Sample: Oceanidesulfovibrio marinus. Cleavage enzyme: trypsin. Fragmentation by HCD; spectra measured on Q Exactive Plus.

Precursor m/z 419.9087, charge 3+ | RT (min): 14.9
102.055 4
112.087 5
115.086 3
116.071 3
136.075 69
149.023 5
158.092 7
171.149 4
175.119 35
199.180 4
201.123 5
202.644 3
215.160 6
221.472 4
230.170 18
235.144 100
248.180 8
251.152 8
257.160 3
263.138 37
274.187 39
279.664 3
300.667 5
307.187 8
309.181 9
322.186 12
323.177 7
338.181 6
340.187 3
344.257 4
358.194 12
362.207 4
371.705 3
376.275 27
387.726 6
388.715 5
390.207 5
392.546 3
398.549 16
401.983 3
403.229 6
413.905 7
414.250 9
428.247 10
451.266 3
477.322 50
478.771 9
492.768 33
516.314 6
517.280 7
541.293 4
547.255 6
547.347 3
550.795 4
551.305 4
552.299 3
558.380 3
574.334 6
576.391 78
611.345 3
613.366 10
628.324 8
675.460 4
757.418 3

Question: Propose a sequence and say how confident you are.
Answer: [+229.1629]-RDGSPLEVR - 99%

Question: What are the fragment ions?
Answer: 102.055 imm E | 112.087 imm R-NH3 | 158.092 y1-NH3 | 175.119 y1 | 230.170 intact tag | 251.152 b2++ | 257.160 y2-NH3 | 274.187 y2 | 279.664 b3++ | 307.187 y5++ | 323.177 b4++ | 340.187 PLE internal | 371.705 b5++ | 403.229 y3 | 413.905 parent-H2O+++ | 428.247 b6++ | 492.768 b7++ | 516.314 y4 | 541.293 b3-NH3 | 613.366 y5 | 628.324 b4-NH3 | 757.418 y7

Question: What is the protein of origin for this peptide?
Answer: histidine kinase (DQK91_04775, A0A6P1ZK61), residues 99 to 107 (shared; other genes: 1).

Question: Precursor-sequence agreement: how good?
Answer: m/z calculated: 419.9086. Resulting error: +0.2 ppm.

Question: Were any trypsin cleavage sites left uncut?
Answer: 1 missed: after R1.

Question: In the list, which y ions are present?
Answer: y1, y2, y3, y4, y5 and y7.